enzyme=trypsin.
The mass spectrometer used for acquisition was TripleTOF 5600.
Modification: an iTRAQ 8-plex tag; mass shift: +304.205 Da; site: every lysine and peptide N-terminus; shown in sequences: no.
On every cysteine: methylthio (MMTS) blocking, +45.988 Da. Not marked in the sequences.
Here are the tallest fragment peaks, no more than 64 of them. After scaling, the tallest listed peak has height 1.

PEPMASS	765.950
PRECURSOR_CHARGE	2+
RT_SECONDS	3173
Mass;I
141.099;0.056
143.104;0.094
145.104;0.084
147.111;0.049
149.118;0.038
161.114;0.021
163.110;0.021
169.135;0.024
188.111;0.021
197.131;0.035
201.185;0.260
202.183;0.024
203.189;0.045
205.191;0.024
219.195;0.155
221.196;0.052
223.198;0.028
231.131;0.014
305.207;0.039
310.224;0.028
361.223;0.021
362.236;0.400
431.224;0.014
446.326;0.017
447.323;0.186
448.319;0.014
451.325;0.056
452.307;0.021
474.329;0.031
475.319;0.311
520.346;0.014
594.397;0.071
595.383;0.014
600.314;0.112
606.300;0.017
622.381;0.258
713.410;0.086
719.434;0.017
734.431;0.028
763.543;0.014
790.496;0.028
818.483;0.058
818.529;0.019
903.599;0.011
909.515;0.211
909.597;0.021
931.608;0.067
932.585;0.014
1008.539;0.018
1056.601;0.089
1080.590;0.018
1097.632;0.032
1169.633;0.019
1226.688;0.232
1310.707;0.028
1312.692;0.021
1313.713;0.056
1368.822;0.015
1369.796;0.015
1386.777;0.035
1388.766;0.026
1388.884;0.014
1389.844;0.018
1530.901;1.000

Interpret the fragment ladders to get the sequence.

The precursor ion (m/z 765.950, charge 2+) has a neutral mass of 1529.885 Da.

y series from the C-terminal end, starting value H2O + H+ (19.018):
y1 451.325: +432.307 = K(+304.21)
y2 600.314: +148.989 = C(+45.99)
y3 713.410: +113.096 = L/I
y5 909.515: +196.105 = maybe P + V; order not shown
y6 1056.601: +147.086 = F
From the last y ion to the whole peptide (MH+): 474.29 = maybe A + V, or G + L/I, after taking off the terminal +304.21; order not shown

b series, N-terminal end first, starting from the mass of a proton (1.007):
b1 362.236: +361.229 = G with the terminal +304.21
b2 475.319: +113.083 = L/I
b3 622.381: +147.062 = F
b4 719.434: +97.053 = P
b? 1080.590: +361.156 = residues not identified by this step
From the last b ion to the whole peptide (MH+ - H2O): 432.29 = K(+304.21)

Given the precursor mass, the b ion at 719.434 and the y ion at 713.410 break bonds that are 99.06 apart: V

The peptide in the match is GIFPVLCK, at 1529.892 Da by calculation. Caveat: nothing in these steps tells L from I.

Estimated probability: 0.99
What each peak is:
b1	362.24
a2	447.32
y1	451.33
b2	475.32
a3	594.40
y2	600.31
b3	622.38
y3	713.41
b4	719.43
a6	903.60
y5	909.52
b6	931.61
y6	1056.60
b7	1080.59
parent	1530.90